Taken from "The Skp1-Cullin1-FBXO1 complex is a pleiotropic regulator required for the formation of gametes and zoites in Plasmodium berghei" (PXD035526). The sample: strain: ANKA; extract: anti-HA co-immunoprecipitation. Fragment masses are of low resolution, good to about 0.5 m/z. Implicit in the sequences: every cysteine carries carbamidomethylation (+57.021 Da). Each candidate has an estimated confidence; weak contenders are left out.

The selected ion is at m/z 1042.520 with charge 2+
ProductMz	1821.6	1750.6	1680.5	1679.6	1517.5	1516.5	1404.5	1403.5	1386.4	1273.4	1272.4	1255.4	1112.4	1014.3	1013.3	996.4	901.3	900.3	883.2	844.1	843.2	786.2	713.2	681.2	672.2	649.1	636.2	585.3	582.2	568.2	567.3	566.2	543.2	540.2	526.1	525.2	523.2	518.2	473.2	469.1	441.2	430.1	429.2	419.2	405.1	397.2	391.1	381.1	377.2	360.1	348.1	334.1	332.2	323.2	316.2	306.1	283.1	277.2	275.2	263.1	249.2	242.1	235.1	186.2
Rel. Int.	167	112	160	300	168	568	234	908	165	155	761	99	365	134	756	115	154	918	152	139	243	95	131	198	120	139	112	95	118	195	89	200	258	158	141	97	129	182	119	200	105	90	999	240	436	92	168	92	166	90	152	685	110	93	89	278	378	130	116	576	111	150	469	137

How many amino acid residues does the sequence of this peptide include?
Residues: 19.

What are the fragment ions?
  275.2 y2 +KK
  332.2 y3 +G
  429.2 y4 +P
  543.2 y5 +N
  672.2 y6 +E
  786.2 y7 +N
  843.2 y8 +G
  900.3 y9 +G
  1013.3 y10 +L
  1112.4 y11 +V
  1272.4 y12 +C
  1403.5 y13 +M
  1516.5 y14 +L
  1679.6 y15 +Y
  1750.6 y16 +A
  1821.6 y17 +A
  263.1 b2 +YV
  334.1 b3 +A
  405.1 b4 +A
  568.2 b5 +Y
  681.2 b6 +L
  525.2 y5-18
  526.1 y5-17
  883.2 y9-17
  996.4 y10-17
  1255.4 y12-17
  316.2 b3-18
  235.1 a2
  306.1 a3
  377.2 a4
  540.2 a5
  430.1 y4+i
  844.1 y8+i
  901.3 y9+i
  1014.3 y10+i
  1273.4 y12+i
  1404.5 y13+i
  1517.5 y14+i
  1680.5 y15+i

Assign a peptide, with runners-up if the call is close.
YVAAYLMCVLGGNENPGKK, very strong

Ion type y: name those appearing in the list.
y2, y3, y4, y5, y6, y7, y8, y9, y10, y11, y12, y13, y14, y15, y16 and y17.

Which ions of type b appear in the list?
b2, b3, b4, b5 and b6.

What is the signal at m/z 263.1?
At m/z 263.1 the ion is b2, which denotes the first 2 residues (YV), charge 1+.